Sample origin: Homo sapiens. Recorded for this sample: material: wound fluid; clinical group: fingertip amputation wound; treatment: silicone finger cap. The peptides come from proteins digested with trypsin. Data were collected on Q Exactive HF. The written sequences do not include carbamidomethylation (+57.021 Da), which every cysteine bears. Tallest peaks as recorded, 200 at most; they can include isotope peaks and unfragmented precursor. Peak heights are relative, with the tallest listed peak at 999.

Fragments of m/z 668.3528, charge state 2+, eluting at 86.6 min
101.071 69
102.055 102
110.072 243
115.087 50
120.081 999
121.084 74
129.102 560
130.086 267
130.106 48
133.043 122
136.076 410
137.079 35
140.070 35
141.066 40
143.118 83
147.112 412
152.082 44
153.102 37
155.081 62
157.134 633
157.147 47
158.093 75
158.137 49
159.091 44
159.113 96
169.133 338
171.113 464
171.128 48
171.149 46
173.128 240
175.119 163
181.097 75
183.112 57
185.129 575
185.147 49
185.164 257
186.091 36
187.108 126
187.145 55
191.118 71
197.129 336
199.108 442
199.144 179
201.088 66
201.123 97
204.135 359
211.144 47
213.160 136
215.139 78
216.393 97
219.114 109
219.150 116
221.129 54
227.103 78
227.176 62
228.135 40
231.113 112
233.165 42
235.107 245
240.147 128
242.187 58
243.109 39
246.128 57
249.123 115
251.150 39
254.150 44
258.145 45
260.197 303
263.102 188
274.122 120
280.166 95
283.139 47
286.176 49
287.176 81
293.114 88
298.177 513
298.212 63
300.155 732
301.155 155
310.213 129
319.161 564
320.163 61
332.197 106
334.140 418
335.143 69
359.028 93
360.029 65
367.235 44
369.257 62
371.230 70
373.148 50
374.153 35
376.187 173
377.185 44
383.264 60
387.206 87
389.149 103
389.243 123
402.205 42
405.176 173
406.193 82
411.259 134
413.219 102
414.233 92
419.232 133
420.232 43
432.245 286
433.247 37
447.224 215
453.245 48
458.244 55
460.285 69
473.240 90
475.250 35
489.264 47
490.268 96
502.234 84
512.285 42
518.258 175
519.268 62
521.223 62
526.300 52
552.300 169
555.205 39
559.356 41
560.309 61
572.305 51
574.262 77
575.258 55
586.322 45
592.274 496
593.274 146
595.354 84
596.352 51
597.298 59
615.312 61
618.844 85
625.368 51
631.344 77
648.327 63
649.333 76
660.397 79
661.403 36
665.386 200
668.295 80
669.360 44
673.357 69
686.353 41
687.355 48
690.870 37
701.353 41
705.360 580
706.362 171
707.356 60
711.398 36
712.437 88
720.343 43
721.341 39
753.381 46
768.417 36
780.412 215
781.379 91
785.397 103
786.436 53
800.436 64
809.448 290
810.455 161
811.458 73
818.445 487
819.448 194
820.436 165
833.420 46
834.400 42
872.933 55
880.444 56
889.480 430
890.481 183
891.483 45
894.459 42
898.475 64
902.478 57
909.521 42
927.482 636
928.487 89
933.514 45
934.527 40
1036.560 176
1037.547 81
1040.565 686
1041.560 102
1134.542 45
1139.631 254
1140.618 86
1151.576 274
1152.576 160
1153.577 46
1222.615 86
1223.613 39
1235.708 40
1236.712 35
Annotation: 147.11 [y1 +K] | 204.14 [y2 +G] | 319.16 [y3 +D] | 432.25 [y4 +L] | 592.27 [y5 +C] | 705.36 [y6 +L] | 818.45 [y7 +L] | 889.48 [y8 +A] | 1151.58 [y10 +DF] | 1222.62 [y11 +A] | 185.13 [b2 +LA] | 300.16 [b3 +D] | 447.22 [b4 +F] | 518.26 [b5 +A] | 631.34 [b6 +L] | 129.10 [y1-18] | 130.09 [y1-17] | 187.11 [y2-17] | 414.23 [y4-18] | 574.26 [y5-18] | 687.36 [y6-18] | 800.44 [y7-18] | 1134.54 [y10-17] | 157.13 [a2] | 419.23 [a4] | 490.27 [a5] | 298.21 [internal-ALL] | 332.20 [internal-FAL] | 334.14 [internal-ADF] | 387.21 [internal-LLC] | 389.15 [internal-CLD] | 405.18 [internal-ADFA] | 458.24 [internal-ALLC] | 502.23 [internal-LCLD] | 120.08 [imm(F)] | 133.04 [imm(C(cam))] | 121.08 [imm(F) iso1] | 130.11 [y1-18 iso1] | 158.14 [a2 iso1] | 320.16 [y3 iso1] | 335.14 [internal-ADF iso1] | 420.23 [a4 iso1] | 433.25 [y4 iso1] | 593.27 [y5 iso1] | 706.36 [y6 iso1] | 819.45 [y7 iso1] | 890.48 [y8 iso1] | 891.48 [y8 iso2] | 1152.58 [y10 iso1] | 1153.58 [y10 iso2] | 1223.61 [y11 iso1]
Top candidate: LADFALLCLDGK
How sure: very high, 99%
Other candidates: none in contention
Modified residues: only the fixed ones
Elemental formula: C60H98N14O18S
Monoisotopic mass: 1334.6904 Da
Intensity explained: 43%
Bond coverage: 11 of 11
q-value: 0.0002
Source protein: Lactotransferrin (LTF, P02788)
Precursor neutral mass: 1334.691 Da
Residues whose order the peaks leave open: none